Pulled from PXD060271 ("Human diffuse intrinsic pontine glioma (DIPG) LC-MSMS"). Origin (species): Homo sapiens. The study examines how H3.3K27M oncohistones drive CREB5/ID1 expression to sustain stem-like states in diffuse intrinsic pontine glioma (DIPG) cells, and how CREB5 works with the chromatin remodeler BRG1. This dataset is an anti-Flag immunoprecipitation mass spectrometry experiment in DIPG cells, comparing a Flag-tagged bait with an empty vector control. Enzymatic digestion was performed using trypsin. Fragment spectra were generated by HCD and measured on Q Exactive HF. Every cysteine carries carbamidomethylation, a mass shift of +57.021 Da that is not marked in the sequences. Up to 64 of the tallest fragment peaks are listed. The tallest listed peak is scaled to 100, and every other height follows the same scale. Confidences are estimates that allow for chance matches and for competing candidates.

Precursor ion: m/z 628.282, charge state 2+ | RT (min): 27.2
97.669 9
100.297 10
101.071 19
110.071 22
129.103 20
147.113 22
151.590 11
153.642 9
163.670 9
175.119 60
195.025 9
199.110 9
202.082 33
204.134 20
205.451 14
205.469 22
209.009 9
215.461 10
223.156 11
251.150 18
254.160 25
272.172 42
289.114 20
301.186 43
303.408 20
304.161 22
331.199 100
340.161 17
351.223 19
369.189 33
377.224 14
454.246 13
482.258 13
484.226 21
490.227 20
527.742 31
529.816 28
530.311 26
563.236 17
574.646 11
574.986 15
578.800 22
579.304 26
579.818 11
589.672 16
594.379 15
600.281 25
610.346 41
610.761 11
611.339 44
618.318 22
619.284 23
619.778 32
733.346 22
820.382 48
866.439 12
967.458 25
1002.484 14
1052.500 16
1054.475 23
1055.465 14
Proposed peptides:
  SNSFSDKGEER (prob. 99%)
Modifications: none
Molecular formula: C50H78N16O22
Calculated mass: 1254.5477 Da
Bonds covered: 8 of 10
Protein match: Cytoplasmic dynein 2 intermediate chain 1 (DYNC2I1, Q8WVS4)
Residues: 245-255
Taxon: Homo sapiens
Measured neutral mass: 1254.549 Da
Residues the ladder does not order: S1-N2, G8-E9
Interpreted peaks:
175.119  y1
820.382  y7
202.082  b2
527.742  y9²⁺
967.458  y8
619.284  prec-H2O²⁺
1054.475  y9
304.161  y2
733.346  y6
618.318  y5
484.226  y8²⁺
289.114  b3
490.227  y4